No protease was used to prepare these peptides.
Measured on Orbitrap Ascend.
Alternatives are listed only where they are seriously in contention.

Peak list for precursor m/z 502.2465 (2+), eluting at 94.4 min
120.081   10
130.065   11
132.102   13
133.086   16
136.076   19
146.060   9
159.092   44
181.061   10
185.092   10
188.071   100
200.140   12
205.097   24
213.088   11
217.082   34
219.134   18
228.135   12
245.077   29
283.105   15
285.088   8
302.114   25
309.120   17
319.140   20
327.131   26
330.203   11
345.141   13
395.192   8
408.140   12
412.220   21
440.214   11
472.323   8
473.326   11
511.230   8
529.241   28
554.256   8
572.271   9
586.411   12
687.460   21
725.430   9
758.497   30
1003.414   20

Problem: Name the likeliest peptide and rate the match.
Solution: ETNIGGLNW
Reliability: 0.99

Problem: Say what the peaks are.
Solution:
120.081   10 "unassigned"
130.065   11 "unassigned"
132.102   13 "unassigned"
133.086   16 "unassigned"
136.076   19 "unassigned"
146.060   9 "unassigned"
159.092   44 "immonium W"
181.061   10 "unassigned"
185.092   10 "unassigned"
188.071   100 "unassigned"
200.140   12 "unassigned"
205.097   24 "y1"
213.088   11 "b2-H2O"
217.082   34 "unassigned"
219.134   18 "unassigned"
228.135   12 "internal IGG"
245.077   29 "unassigned"
283.105   15 "unassigned"
285.088   8 "unassigned"
302.114   25 "y2-NH3"
309.120   17 "unassigned"
319.140   20 "y2"
327.131   26 "b3-H2O"
330.203   11 "unassigned"
345.141   13 "b3"
395.192   8 "unassigned"
408.140   12 "unassigned"
412.220   21 "unassigned"
440.214   11 "b4-H2O"
472.323   8 "unassigned"
473.326   11 "unassigned"
511.230   8 "unassigned"
529.241   28 "y5-NH3"
554.256   8 "b6-H2O"
572.271   9 "b6"
586.411   12 "unassigned"
687.460   21 "unassigned"
725.430   9 "unassigned"
758.497   30 "unassigned"
1003.414   20 "unassigned"

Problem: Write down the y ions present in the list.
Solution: y1 and y2.

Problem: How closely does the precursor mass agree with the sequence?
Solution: +1.4 ppm, based on a calculated m/z of 502.2458.